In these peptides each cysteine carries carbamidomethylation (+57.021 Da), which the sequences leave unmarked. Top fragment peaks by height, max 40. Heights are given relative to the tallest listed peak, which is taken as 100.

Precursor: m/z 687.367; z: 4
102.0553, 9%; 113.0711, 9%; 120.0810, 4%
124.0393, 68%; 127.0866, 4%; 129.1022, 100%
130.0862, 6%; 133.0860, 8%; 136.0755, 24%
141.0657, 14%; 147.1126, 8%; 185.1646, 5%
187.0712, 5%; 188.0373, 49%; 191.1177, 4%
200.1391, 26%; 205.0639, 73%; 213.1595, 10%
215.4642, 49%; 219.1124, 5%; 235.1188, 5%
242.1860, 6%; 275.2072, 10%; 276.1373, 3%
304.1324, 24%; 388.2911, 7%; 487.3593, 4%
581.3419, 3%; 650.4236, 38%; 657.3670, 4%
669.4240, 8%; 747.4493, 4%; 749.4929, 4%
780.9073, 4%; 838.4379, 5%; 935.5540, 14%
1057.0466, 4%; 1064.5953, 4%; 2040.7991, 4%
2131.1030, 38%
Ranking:
#1 GM[Oxidation]VLAKPGSITPHTEFEGEVYVLKK | 99%
Chemical formula: C125H200N30O37S
Calculated monoisotopic mass: 2745.4411 Da
Explained intensity: 67%
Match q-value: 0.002
Protein: Elongation factor Tu (tuf, P74227)
Location: 290-314
Protein's organism: Synechocystis sp.
Observed mass: 2745.439 Da
Assignments:
ion	m/z
y_1-H2O	129.1022
b_2	205.0639
y_19	2131.1030
y_5	650.4236
internal-AK	200.1391
b_3	304.1324
immonium Y	136.0755
b_2-CH4SO	141.0657
y_8	935.5540
y_2	275.2072
internal-VL	213.1595
immonium E	102.0553
y_1	147.1126
y_3	388.2911
internal-LK	242.1860
y_1-NH3	130.0862
internal-EG	187.0712
y_14^2+	838.4379
internal-PH	235.1188
internal-VL-CO	185.1646
y_9	1064.5953
y_19-H2O^2+	1057.0466
y_6	749.4929
y_13-H2O^2+	780.9073
y_4	487.3593
immonium F	120.0810
a_3	276.1373

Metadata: Organism: Synechocystis sp. PCC 6803. Proteolysis was carried out with trypsin. Acquisition was done on Q Exactive HF. The peak lists were processed by MaxQuant, which moves fragments of known charge to their 1+ m/z.